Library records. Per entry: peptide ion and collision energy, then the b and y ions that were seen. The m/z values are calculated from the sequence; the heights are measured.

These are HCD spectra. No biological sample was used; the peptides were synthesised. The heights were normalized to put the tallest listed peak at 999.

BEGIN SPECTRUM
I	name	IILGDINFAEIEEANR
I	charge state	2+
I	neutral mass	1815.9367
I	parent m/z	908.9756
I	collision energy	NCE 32
- 175.119 | 98 y1
- 227.175 | 976 b2
- 289.162 | 69 y2
- 340.259 | 87 b3
- 360.199 | 201 y3
- 397.281 | 26 b4
- 489.242 | 220 y4
- 512.308 | 255 b5
- 618.284 | 339 y5
- 625.392 | 37 b6
- 731.368 | 380 y6
- 739.435 | 22 b7
- 795.892 | 15 y14^2
- 860.411 | 472 y7
- 886.503 | 23 b8
- 931.448 | 823 y8
- 1078.516 | 567 y9
- 1086.583 | 14 b10
- 1192.559 | 999 y10
- 1305.643 | 350 y11
- 1420.670 | 171 y12
- 1477.692 | 639 y13
- 1590.776 | 516 y14
- 1703.860 | 12 y15
END SPECTRUM

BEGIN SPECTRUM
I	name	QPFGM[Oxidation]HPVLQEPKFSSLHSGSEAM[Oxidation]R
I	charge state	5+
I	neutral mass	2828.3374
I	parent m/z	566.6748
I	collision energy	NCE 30
- 175.119 | 206 y1
- 226.119 | 70 b2
- 377.163 | 44 y7^2
- 393.191 | 115 y3
- 445.693 | 374 y8^2
- 512.258 | 125 b9^2
- 517.252 | 681 y14^3
- 522.234 | 168 y4
- 545.751 | 54 y10^2
- 589.267 | 154 y11^2
- 609.266 | 161 y5
- 640.648 | 277 y17^3
- 662.801 | 417 y12^2
- 666.288 | 460 y6
- 673.670 | 134 y18^3
- 689.335 | 586 b12^2
- 706.021 | 999 y19^3
- 726.849 | 142 y13^2
- 751.708 | 148 y20^3
- 753.320 | 834 y7
- 775.375 | 291 y14^2
- 890.378 | 81 y8
- 960.468 | 91 y17^2
END SPECTRUM

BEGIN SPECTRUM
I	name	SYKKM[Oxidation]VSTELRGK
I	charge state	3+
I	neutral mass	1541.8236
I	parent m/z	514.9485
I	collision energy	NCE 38
- 147.113 | 80 y1
- 204.134 | 78 y2
- 237.163 | 62 y4^2
- 251.103 | 201 b2
- 254.150 | 12 b4^2
- 301.685 | 41 y5^2
- 327.668 | 65 b5^2
- 352.208 | 174 y6^2
- 360.235 | 123 y3
- 377.202 | 53 b6^2
- 379.198 | 45 b3
- 395.725 | 142 y7^2
- 420.718 | 36 b7^2
- 445.259 | 59 y8^2
- 471.242 | 12 b8^2
- 473.319 | 814 y4
- 507.293 | 118 b4
- 518.776 | 96 y9^2
- 582.824 | 358 y10^2
- 602.362 | 744 y5
- 646.871 | 467 y11^2
- 654.328 | 72 b5
- 703.410 | 999 y6
- 728.403 | 60 y12^2
- 753.396 | 42 b6
- 790.442 | 860 y7
- 889.510 | 209 y8
- 1036.546 | 93 y9
- 1164.641 | 13 y10
END SPECTRUM

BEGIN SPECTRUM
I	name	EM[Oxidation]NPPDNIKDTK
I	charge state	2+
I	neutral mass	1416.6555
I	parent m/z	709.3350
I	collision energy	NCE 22
- 147.113 | 102 y1
- 248.160 | 993 y2
- 277.085 | 435 b2
- 363.187 | 170 y3
- 391.128 | 545 b3
- 491.282 | 112 y4
- 514.275 | 328 y9^2
- 571.296 | 345 y10^2
- 604.366 | 37 y5
- 644.814 | 252 y11^2
- 718.409 | 276 y6
- 927.388 | 43 b8
- 930.489 | 269 y8
- 1027.542 | 999 y9
- 1055.483 | 60 b9
- 1141.585 | 500 y10
- 1170.510 | 685 b10
- 1271.557 | 80 b11
END SPECTRUM

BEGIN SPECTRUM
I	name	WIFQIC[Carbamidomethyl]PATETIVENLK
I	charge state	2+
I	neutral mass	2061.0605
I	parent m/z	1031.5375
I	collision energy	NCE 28
- 147.113 | 21 y1
- 260.197 | 24 y2
- 300.171 | 434 b2
- 374.240 | 72 y3
- 447.239 | 140 b3
- 503.282 | 130 y4
- 575.298 | 397 b4
- 602.351 | 126 y5
- 607.835 | 26 y11^2
- 687.850 | 108 y12^2
- 688.382 | 332 b5
- 715.435 | 31 y6
- 744.392 | 9 y13^2
- 808.422 | 31 y14^2
- 816.483 | 76 y7
- 848.412 | 154 b6
- 881.956 | 189 y15^2
- 945.525 | 73 y8
- 1016.502 | 11 b8
- 1046.573 | 98 y9
- 1117.610 | 56 y10
- 1214.663 | 999 y11
- 1246.593 | 10 b10
- 1374.693 | 887 y12
- 1487.777 | 261 y13
- 1615.836 | 53 y14
- 1762.904 | 41 y15
END SPECTRUM

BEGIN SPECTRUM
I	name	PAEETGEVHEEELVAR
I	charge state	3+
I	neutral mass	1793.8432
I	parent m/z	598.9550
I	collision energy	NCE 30
- 169.097 | 664 b2
- 175.119 | 247 y1
- 246.156 | 95 y2
- 298.140 | 240 b3
- 345.224 | 58 y3
- 427.182 | 101 b4
- 458.309 | 113 y4
- 475.714 | 153 b9^2
- 491.751 | 453 y8^2
- 540.236 | 120 b10^2
- 541.285 | 339 y9^2
- 587.351 | 104 y5
- 634.318 | 324 y11^2
- 684.841 | 543 y12^2
- 716.394 | 260 y6
- 749.363 | 314 y13^2
- 813.362 | 148 b8
- 813.884 | 802 y14^2
- 845.436 | 426 y7
- 849.402 | 999 y15^2
- 982.495 | 330 y8
- 1081.564 | 79 y9
END SPECTRUM

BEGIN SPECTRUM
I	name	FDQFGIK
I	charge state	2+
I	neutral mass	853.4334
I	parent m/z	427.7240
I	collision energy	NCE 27
- 147.113 | 436 y1
- 260.197 | 87 y2
- 263.103 | 190 b2
- 317.218 | 109 y3
- 464.287 | 208 y4
- 592.345 | 423 y5
- 707.372 | 999 y6
END SPECTRUM

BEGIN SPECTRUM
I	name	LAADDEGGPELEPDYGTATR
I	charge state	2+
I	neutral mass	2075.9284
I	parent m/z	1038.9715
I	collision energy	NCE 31
- 175.119 | 65 y1
- 185.128 | 173 b2
- 256.166 | 45 b3
- 276.167 | 50 y2
- 347.204 | 71 y3
- 371.193 | 80 b4
- 448.251 | 37 y4
- 486.219 | 79 b5
- 505.273 | 174 y5
- 615.262 | 39 b6
- 626.296 | 8 y11^2
- 668.336 | 360 y6
- 672.284 | 32 b7
- 674.823 | 43 y12^2
- 703.333 | 7 y13^2
- 729.305 | 59 b8
- 783.363 | 39 y7
- 826.358 | 8 b9
- 880.416 | 999 y8
- 911.392 | 6 y17^2
- 955.400 | 54 b10
- 1009.458 | 373 y9
- 1068.484 | 31 b11
- 1122.543 | 154 y10
- 1197.527 | 28 b12
- 1251.585 | 28 y11
- 1348.638 | 333 y12
- 1405.659 | 157 y13
- 1462.681 | 253 y14
- 1591.724 | 41 y15
- 1706.750 | 25 y16
- 1821.777 | 11 y17
- 1892.814 | 6 y18
END SPECTRUM

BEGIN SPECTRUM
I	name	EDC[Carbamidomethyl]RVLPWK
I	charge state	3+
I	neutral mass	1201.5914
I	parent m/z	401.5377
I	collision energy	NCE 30
- 147.113 | 248 y1
- 215.626 | 123 y3^2
- 245.077 | 7 b2
- 281.108 | 7 b4^2
- 330.642 | 9 b5^2
- 333.192 | 544 y2
- 399.753 | 43 y6^2
- 430.245 | 999 y3
- 479.768 | 114 y7^2
- 537.282 | 117 y8^2
- 543.329 | 51 y4
- 561.209 | 62 b4
- 660.277 | 45 b5
- 773.361 | 12 b6
END SPECTRUM

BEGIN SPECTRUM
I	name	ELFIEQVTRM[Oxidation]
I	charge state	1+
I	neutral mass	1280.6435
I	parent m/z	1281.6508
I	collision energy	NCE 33
- 166.053 | 32 y1
- 243.134 | 487 b2
- 390.202 | 999 b3
- 423.202 | 39 y3
- 503.286 | 416 b4
- 632.329 | 399 b5
- 650.329 | 134 y5
- 760.388 | 354 b6
- 859.456 | 441 b7
- 960.504 | 82 b8
- 1116.605 | 628 b9
- 1152.608 | 32 y9
END SPECTRUM

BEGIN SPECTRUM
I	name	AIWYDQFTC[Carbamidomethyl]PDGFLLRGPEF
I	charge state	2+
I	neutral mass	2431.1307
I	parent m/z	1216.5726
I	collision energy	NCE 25
- 185.128 | 35 b2
- 371.208 | 394 b3
- 392.182 | 175 y3
- 449.203 | 280 y4
- 534.271 | 108 b4
- 605.304 | 498 y5
- 649.298 | 153 b5
- 704.340 | 8 y12^2
- 718.388 | 275 y6
- 777.357 | 195 b6
- 831.472 | 292 y7
- 892.427 | 29 y15^2
- 924.425 | 316 b7
- 949.941 | 21 y16^2
- 978.541 | 54 y8
- 992.475 | 22 b16^2
- 1020.985 | 24 b17^2
- 1025.473 | 192 b8
- 1031.472 | 102 y17^2
- 1035.562 | 249 y9
- 1124.512 | 334 y18^2
- 1134.033 | 63 b19^2
- 1150.589 | 47 y10
- 1185.503 | 201 b9
- 1247.642 | 999 y11
- 1397.583 | 17 b11
- 1407.673 | 340 y12
- 1454.604 | 9 b12
- 1508.720 | 274 y13
- 1601.673 | 24 b13
- 1655.789 | 94 y14
- 1783.847 | 25 y15
- 1827.841 | 8 b15
- 1898.874 | 27 y16
- 1983.942 | 18 b16
END SPECTRUM

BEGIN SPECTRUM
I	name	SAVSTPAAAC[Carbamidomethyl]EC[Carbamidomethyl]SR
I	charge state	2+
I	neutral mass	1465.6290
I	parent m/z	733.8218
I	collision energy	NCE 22
- 159.076 | 25 b2
- 175.119 | 5 y1
- 258.145 | 125 b3
- 262.151 | 5 y2
- 345.177 | 54 b4
- 422.182 | 13 y3
- 446.225 | 152 b5
- 511.213 | 186 y9^2
- 543.277 | 4 b6
- 551.224 | 19 y4
- 561.737 | 71 y10^2
- 605.253 | 85 y11^2
- 614.314 | 9 b7
- 654.787 | 103 y12^2
- 685.352 | 26 b8
- 711.255 | 70 y5
- 756.389 | 22 b9
- 782.292 | 92 y6
- 853.329 | 68 y7
- 916.419 | 7 b10
- 924.366 | 26 y8
- 1021.419 | 999 y9
- 1045.462 | 4 b11
- 1122.467 | 81 y10
- 1205.493 | 4 b12
- 1209.499 | 121 y11
- 1308.567 | 3 y12
END SPECTRUM

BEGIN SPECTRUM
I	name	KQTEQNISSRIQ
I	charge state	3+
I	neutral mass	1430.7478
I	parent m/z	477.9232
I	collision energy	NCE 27
- 147.076 | 59 y1
- 252.150 | 5 y4^2
- 257.161 | 13 b2
- 260.160 | 13 y2
- 295.666 | 28 y5^2
- 308.158 | 35 b5^2
- 352.208 | 17 y6^2
- 358.208 | 21 b3
- 365.180 | 102 b6^2
- 416.262 | 26 y3
- 421.722 | 31 b7^2
- 465.238 | 23 b8^2
- 487.251 | 56 b4
- 503.294 | 227 y4
- 586.805 | 13 b10^2
- 590.326 | 999 y5
- 615.310 | 108 b5
- 643.347 | 25 b11^2
- 652.334 | 7 y11^2
- 703.410 | 66 y6
- 729.353 | 350 b6
- 817.453 | 31 y7
- 842.437 | 17 b7
END SPECTRUM

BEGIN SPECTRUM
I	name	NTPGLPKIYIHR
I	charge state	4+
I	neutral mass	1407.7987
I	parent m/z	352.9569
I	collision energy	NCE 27
- 156.593 | 50 y2^2
- 175.119 | 959 y1
- 216.098 | 106 b2
- 294.666 | 74 y4^2
- 309.524 | 632 y7^3
- 312.178 | 425 y2
- 351.208 | 149 y5^2
- 366.226 | 234 y9^3
- 398.577 | 766 y10^3
- 415.256 | 174 y6^2
- 425.262 | 422 y3
- 463.782 | 999 y7^2
- 548.835 | 420 y9^2
- 588.325 | 915 y4
- 701.409 | 434 y5
END SPECTRUM